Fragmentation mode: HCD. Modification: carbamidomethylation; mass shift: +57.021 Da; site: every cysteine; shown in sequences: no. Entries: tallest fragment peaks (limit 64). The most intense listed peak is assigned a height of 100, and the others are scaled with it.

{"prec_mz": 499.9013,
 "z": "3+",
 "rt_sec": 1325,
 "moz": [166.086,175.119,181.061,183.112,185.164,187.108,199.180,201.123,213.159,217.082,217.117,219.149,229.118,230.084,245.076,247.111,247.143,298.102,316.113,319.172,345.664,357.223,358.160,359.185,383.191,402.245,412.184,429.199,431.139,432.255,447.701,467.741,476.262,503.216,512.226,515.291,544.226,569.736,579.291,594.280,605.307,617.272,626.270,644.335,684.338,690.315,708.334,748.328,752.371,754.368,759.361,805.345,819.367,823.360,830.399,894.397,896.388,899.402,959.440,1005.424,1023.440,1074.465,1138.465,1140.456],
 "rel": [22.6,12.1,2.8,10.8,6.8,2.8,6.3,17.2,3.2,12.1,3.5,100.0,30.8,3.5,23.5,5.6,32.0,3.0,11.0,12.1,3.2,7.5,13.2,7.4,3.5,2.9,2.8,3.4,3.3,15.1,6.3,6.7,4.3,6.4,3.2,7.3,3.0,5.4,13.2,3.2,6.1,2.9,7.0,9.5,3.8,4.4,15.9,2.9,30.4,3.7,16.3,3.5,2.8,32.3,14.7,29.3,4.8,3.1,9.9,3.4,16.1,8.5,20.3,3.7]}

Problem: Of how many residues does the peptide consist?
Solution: Residues: 13.

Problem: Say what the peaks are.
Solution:
- LS-18 internal, 183.112
- VL-28 internal, 185.164
- LS internal, 201.123
- VL internal, 213.159
- DE-28 internal, 217.082
- a2, 219.149
- LD internal, 229.118
- DE internal, 245.076
- b2, 247.143
- DEA-18 internal, 298.102
- DEA internal, 316.113
- y3, 319.172
- y6-18^2, 345.664
- LSR internal, 357.223
- LDE internal, 358.160
- y7^2, 412.184
- LDEA internal, 429.199
- DEAD internal, 431.139
- y4, 432.255
- y8^2, 447.701
- y9-18^2, 503.216
- y9^2, 512.226
- y5-64, 515.291
- y10^2, 569.736
- y5, 579.291
- y11-18^2, 617.272
- y6-64, 644.335
- y6, 708.334
- y7-64, 759.361
- y7-18, 805.345
- y7, 823.360
- y8-64, 830.399
- y8, 894.397
- y9-64, 959.440
- y9-18, 1005.424
- y9, 1023.440
- y10-64, 1074.465
- y10, 1138.465

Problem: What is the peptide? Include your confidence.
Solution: FVLDEADEM(ox)LSRG
P(correct): 0.99

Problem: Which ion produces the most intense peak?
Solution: m/z 219.149 is labelled a2, which refers to the first 2 residues (FV), charge 1+, minus CO.

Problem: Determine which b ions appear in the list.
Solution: b2.

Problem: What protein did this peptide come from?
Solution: Eukaryotic initiation factor 4A-I (EIF4A1, P60842), residues 179 to 191; the same sequence is also encoded elsewhere (other genes: 1).